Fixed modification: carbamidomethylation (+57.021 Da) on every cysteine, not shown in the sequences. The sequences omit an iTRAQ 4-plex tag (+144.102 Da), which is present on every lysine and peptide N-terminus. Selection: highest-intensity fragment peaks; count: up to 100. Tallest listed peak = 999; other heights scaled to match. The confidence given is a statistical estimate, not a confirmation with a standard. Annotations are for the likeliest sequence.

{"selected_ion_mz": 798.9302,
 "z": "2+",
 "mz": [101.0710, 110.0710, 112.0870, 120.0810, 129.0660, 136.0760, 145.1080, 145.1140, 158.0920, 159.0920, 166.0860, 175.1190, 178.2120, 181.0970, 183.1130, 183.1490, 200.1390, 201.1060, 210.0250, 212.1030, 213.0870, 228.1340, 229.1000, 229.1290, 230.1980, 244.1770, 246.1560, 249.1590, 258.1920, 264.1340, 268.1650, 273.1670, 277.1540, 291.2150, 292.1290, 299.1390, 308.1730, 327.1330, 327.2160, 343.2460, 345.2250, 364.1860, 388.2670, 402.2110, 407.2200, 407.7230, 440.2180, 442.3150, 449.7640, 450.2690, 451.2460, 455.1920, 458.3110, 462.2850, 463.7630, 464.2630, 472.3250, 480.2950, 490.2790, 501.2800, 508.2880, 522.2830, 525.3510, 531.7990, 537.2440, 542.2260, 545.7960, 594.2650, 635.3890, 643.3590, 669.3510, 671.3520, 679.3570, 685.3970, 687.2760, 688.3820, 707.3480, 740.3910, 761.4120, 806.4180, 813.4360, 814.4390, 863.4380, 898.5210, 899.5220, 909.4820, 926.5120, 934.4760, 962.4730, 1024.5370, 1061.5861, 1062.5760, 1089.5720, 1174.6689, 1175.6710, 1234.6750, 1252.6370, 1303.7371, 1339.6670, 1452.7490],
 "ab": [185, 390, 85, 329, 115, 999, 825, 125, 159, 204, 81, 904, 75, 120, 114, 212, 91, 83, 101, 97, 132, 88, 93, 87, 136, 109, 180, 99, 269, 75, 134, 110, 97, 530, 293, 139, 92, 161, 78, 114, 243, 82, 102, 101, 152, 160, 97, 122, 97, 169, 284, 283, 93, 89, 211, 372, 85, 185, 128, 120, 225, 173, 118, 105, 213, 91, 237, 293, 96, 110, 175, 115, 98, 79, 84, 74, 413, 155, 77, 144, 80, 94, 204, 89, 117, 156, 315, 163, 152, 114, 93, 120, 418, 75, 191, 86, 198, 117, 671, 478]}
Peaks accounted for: 101.0710 Q immonium; 112.0870 R-NH3 immonium; 136.0760 Y immonium; 145.1080 tag ion; 158.0920 y_1-NH3; 175.1190 y_1; 229.1290 y_2-NH3; 230.1980 a_1; 246.1560 y_2; 258.1920 b_1; 327.2160 b_2-H2O; 345.2250 b_2; 440.2180 YYL internal; 455.1920 YYQ internal; 463.7630 y_7++; 472.3250 y_4; 480.2950 a_3; 490.2790 b_3-H2O; 508.2880 b_3; 542.2260 SYYQ internal; 635.3890 y_5; 643.3590 a_4; 671.3520 b_4; 909.4820 y_7-NH3; 926.5120 y_7; 934.4760 a_6; 962.4730 b_6; 1089.5720 y_8; 1252.6370 y_9; 1339.6670 y_10
Leading candidate: ISYYQYYLIAR - very high, 99%
Molecular formula: C75[13C]3H113N16[15N]O19
Calculated mass: 1595.8470 Da
Backbone bonds with an ion: 8 of 10
Source protein: Long-chain-fatty-acid--CoA ligase ACSBG1 (Acsbg1, Q99PU5)
Position in protein: 130-140

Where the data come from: Sampled organism(s): Mus musculus. Experimental condition: material: sperm; itraq mix: Cmtm4 knockout and wild type. Proteolysis was carried out with trypsin. These spectra were measured on Q Exactive.